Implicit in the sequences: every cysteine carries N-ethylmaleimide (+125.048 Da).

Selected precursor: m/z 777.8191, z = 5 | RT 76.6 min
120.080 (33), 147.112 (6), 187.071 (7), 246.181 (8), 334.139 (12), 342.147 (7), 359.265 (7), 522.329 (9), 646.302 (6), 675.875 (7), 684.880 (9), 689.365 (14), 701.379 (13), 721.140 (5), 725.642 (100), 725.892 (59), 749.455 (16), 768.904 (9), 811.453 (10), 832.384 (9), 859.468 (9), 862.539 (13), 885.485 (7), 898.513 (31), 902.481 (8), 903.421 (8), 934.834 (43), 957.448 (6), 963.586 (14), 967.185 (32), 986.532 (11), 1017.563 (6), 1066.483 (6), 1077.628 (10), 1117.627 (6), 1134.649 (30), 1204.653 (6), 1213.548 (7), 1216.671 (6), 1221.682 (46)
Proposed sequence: APFPYLPVTPPEGSPSTLTHPLRPPKPNASSLLYSR
Probability correct: 90%
Elemental formula: C180H278N46O50 | Error: -0.9 ppm | Bonds covered: 9 of 35 | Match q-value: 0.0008 | Stretches of unproven order: A1-L6, P7-V8, G13-S14, P15-L18, T19-H20, P21-R36
Fragment annotation:
934.83: y26+++
120.08: imm. F
967.19: y27+++
898.51: y16++
689.37: b6
986.53: b9
811.45: y22+++
859.47: y24+++
902.48: y25+++
885.49: b8
1017.56: y18++
1216.67: y22++
Apparently also in the isolation window: DAFSGNTINLYIVK [z=2] - y1 147.11, b2 187.07, y2 246.18, b3 334.14, y3 359.27, y4 522.33, y6 749.46, y7 862.54, y8 963.59, y9 1077.63, y10 1134.65, y11 1221.68

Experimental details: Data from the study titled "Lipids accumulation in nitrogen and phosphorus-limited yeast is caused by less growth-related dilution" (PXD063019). The study covers Yarrowia lipolytica and Rhodotorula toruloides. Recorded for this sample: strain: IFO0880; material: cells; method: label-free data-dependent acquisition, Orbitrap Fusion Lumos. Digestion enzyme: trypsin. Precursors were fragmented using HCD.